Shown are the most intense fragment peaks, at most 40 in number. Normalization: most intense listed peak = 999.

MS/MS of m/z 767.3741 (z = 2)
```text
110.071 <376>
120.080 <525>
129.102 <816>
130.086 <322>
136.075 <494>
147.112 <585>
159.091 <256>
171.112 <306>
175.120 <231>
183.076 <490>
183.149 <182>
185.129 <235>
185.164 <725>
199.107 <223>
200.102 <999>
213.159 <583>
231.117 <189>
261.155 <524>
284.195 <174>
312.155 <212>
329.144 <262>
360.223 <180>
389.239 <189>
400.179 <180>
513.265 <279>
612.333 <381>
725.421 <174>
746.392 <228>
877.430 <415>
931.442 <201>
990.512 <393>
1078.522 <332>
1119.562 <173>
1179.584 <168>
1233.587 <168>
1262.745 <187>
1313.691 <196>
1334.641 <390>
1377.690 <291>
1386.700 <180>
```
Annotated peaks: b2 = 200.102, y1-H2O = 129.102, y1 = 147.112, b2-NH3 = 183.076, y7 = 877.430, y8 = 990.512, y11 = 1334.641, y1-NH3 = 130.086, y6 = 746.392, y3 = 389.239, y9 = 1119.562, y10 = 1233.587
Interpretation: AQTNELMDELLEK
Est. probability: 99%
Modifications: none
Calculated monoisotopic mass: 1532.7392 Da
Precursor error: -3.6 ppm
Cleavages seen: 8 of 12
Precursor neutral mass: 1532.734 Da

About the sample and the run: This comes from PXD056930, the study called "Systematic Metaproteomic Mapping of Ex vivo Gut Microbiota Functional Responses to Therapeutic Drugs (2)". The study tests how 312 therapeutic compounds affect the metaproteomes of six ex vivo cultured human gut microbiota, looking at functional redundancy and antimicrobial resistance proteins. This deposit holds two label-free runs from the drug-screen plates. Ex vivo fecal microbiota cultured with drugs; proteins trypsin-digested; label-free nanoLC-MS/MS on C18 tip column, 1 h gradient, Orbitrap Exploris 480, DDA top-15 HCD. The sample: organism: human gut metagenome; material: feces (ex vivo cultured gut microbiota). Proteins were digested with trypsin. Acquired on Orbitrap Exploris 480 with HCD.